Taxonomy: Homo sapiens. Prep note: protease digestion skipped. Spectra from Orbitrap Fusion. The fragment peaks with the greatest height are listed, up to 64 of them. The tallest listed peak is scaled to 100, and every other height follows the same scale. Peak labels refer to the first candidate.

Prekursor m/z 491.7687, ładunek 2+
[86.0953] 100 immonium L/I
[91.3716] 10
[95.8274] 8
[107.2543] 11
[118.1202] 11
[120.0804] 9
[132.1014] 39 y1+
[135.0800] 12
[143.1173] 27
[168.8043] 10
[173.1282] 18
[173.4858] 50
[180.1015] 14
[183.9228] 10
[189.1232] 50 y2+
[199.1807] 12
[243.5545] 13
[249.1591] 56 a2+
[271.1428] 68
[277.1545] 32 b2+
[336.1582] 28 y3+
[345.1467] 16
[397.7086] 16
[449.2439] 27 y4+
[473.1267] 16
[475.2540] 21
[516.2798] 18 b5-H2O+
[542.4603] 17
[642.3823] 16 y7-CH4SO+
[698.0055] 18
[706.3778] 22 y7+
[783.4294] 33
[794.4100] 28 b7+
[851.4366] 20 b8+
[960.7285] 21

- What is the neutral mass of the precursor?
  From (m/z − 1.00728) × 2 we get 981.523 Da.

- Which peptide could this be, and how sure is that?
  YLASVLM(+15.99)GL [very strong]

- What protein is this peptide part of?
  Palmitoyltransferase ZDHHC4 (ZDHHC4, Q9NPG8), residues 10 to 18.

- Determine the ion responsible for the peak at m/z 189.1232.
  Peak at m/z 189.1232, assigned y2+: the last 2 residues (GL), charge 1+.

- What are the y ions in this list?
  y1, y2, y3, y4 and y7.